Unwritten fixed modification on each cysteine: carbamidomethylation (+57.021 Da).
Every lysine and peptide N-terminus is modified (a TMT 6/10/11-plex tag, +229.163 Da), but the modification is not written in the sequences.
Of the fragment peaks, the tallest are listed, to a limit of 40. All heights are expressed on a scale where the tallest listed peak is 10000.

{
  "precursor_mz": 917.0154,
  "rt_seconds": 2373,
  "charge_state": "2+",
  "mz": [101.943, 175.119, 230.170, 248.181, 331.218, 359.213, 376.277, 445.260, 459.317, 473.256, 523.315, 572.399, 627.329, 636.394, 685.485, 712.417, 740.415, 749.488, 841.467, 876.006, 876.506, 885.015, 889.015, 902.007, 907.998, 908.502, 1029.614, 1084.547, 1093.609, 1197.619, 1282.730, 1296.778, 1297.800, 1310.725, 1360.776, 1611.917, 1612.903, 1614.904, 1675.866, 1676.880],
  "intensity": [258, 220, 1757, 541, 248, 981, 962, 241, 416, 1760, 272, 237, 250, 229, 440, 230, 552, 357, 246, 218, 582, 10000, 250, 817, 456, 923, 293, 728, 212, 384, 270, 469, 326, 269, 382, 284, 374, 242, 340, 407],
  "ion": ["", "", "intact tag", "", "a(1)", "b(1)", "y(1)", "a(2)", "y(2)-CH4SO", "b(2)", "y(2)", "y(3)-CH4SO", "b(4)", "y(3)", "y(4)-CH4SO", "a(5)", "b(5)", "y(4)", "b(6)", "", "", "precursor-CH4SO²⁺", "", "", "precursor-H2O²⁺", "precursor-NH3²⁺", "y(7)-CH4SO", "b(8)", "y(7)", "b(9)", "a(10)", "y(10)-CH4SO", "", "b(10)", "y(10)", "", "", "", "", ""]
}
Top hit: ENPGLTQDIIM(ox)K, probability 99%
Modified residues: oxidation on M11; Precursor mass error: +2.4 ppm; Matched intensity: 83%; Bond coverage: 9 of 11; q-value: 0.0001; Protein match: Programmed cell death protein 10 (Pdcd10, Q6NX65); Neutral mass: 1832.016 Da

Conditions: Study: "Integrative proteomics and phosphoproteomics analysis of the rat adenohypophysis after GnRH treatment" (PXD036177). The sample material stems from Rattus norvegicus. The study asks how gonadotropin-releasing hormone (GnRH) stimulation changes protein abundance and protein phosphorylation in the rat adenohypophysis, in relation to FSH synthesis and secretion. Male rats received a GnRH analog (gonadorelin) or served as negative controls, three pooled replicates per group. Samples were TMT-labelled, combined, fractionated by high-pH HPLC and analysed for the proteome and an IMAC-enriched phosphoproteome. Conditions of this sample: material: adenohypophysis; multiplexed conditions: negative control and GnRH (gonadorelin) treated. Digestion of the proteins employed trypsin. Spectra were acquired by HCD fragmentation; the instrument was Q Exactive HF.